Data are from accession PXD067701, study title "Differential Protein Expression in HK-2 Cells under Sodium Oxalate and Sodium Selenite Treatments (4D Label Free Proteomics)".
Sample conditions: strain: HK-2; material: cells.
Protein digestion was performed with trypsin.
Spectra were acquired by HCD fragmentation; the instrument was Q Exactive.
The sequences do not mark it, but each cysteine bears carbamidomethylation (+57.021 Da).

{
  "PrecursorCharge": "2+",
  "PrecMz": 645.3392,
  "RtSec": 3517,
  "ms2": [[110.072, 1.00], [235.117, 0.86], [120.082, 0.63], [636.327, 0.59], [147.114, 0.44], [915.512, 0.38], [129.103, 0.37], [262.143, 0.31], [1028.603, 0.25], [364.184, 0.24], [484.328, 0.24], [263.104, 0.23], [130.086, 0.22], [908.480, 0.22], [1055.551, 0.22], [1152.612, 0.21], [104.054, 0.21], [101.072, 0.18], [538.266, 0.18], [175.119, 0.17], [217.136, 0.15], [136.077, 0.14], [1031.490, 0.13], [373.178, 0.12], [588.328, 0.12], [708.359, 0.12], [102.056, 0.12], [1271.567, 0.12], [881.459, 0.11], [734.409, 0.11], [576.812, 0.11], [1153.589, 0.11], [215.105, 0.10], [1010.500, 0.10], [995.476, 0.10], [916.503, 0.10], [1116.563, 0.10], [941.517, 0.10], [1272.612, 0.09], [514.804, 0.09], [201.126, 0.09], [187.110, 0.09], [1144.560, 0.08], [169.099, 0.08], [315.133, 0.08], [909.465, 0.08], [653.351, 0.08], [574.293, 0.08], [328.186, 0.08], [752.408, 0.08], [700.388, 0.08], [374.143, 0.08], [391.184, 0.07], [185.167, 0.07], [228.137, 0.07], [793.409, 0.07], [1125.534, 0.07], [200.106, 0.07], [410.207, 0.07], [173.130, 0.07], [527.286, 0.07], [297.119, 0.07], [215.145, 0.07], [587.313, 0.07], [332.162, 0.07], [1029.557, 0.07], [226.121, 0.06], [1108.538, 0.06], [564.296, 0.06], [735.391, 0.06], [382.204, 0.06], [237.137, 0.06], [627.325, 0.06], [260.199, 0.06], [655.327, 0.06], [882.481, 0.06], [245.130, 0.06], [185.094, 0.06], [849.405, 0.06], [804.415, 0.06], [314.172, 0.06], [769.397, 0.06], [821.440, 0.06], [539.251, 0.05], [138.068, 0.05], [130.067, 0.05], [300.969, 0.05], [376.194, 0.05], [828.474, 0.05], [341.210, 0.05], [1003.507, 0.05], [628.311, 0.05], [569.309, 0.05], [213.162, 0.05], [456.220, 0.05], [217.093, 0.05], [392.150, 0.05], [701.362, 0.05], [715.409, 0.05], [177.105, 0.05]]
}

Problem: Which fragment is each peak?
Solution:
- 102.056: immonium E
- 110.072: immonium H
- 120.082: immonium F
- 129.103: y_1-H2O
- 130.086: y_1-NH3
- 147.114: y_1
- 173.130: internal SL-CO
- 201.126: internal SL
- 217.136: internal PF-CO
- 235.117: b_2
- 245.130: internal PF
- 262.143: y_2
- 332.162: internal PFS
- 364.184: b_3-H2O
- 373.178: y_3-H2O
- 391.184: y_3
- 392.150: internal FED
- 538.266: y_4
- 564.296: b_5-H2O
- 576.812: y_10^2
- 636.327: parent-H2O^2
- 653.351: b_6
- 708.359: y_6
- 734.409: b_7-H2O
- 752.408: b_7
- 804.415: y_7-NH3
- 821.440: y_7
- 881.459: b_8-H2O
- 908.480: y_8
- 1010.500: b_9-H2O
- 1055.551: y_9
- 1125.534: b_10-H2O
- 1152.612: y_10

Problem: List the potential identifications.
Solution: HPFSLAVFEDK
Reliability: 0.99
Alternative assignments: none in contention

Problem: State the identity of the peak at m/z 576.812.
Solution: The peak at m/z 576.812 belongs to y_10^2, i.e. the last 10 residues (PFSLAVFEDK), charge 2+.

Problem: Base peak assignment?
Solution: Ion: immonium H. m/z: 110.072. Corresponds to the immonium ion of histidine.